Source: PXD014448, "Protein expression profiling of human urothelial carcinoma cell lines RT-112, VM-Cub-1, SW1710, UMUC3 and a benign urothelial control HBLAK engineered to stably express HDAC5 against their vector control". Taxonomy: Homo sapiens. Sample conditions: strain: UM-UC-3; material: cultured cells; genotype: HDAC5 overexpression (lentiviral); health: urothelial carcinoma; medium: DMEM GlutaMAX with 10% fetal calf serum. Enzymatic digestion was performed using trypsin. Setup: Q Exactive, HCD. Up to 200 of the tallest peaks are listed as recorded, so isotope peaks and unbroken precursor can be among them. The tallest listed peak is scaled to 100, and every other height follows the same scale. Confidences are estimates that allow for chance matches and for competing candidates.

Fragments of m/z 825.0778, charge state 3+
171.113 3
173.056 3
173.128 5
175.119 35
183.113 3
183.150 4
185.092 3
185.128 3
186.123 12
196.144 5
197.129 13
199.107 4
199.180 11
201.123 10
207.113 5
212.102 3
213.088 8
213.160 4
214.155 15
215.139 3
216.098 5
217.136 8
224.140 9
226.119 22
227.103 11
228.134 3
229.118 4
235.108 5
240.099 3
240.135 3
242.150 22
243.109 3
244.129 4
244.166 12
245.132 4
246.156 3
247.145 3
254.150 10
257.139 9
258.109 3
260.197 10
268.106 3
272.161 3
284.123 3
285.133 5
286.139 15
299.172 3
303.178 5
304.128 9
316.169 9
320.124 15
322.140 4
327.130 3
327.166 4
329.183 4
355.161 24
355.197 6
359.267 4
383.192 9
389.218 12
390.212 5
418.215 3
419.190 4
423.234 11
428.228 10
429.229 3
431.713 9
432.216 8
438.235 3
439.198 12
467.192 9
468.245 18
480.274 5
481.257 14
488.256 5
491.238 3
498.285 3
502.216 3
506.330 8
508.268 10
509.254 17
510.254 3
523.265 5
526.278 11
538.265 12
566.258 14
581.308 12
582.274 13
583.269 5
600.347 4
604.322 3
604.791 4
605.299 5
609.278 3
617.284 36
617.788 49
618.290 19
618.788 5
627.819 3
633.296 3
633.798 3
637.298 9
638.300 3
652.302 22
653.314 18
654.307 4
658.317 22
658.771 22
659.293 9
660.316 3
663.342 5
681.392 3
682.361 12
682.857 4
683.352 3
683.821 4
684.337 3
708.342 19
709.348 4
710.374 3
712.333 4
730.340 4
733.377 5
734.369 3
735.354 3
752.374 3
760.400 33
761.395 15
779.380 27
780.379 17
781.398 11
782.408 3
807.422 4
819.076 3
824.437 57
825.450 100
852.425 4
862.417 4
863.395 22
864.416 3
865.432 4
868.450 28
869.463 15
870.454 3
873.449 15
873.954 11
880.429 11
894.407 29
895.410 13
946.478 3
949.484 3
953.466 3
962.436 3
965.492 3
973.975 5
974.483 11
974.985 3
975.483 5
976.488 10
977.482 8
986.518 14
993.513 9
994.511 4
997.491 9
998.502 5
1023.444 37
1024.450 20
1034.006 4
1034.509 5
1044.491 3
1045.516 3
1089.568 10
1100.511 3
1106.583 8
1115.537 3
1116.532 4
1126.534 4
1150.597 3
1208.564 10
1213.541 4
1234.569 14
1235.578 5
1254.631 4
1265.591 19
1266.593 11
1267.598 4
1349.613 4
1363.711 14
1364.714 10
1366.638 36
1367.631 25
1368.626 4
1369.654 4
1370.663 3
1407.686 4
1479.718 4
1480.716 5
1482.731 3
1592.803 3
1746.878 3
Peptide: QLFHPEQLITGK[Carboxymethyl]EDAANNYAR
Match confidence: low
What each peak is: 1023.444 y9, 175.119 y1, 894.407 y8, 779.380 y7, 355.161 internal PEQ, 242.150 b2, 863.395 b7-NH3, 1024.450 y9 13C, 708.342 y6, 468.245 internal PEQL, 780.379 y7 13C, 509.254 b4-NH3, 214.155 a2, 895.410 y8 13C, 389.218 b3, 439.198 y8-NH3^2, 781.398 b13-H2O^2, 526.278 b4, 974.483 y17^2, 880.429 b7, 254.150 internal ITG-H2O, 508.268 b4-H2O, 1089.568 b9-NH3, 976.488 b8-NH3, 637.298 y5, 993.513 b8, 224.140 b2-H2O, 431.713 b7-H2O^2, 1106.583 b9, 432.216 b7-H2O^2 13C, 1034.509 y18-H2O^2 13C, 523.265 y4, 975.483 y17^2 13C2, 488.256 b8-H2O^2, 1480.716 y13, 1349.613 y12-H2O, 1034.006 y18-H2O^2, 852.425 y15-H2O^2, 709.348 y6 13C, 1116.532 y19^2, 862.417 b7-H2O, 994.511 b8 13C, 974.985 y17^2 13C, 498.285 a4, 638.300 y5 13C, 735.354 b6-NH3, 258.109 internal DAA, 502.216 internal K[Carboxymethyl]EDA, 752.374 b6, 604.322 b10^2, 272.161 internal ITG, 734.369 b6-H2O, 510.254 b4-NH3 13C, 819.076 precursor-H2O^3, 246.156 y2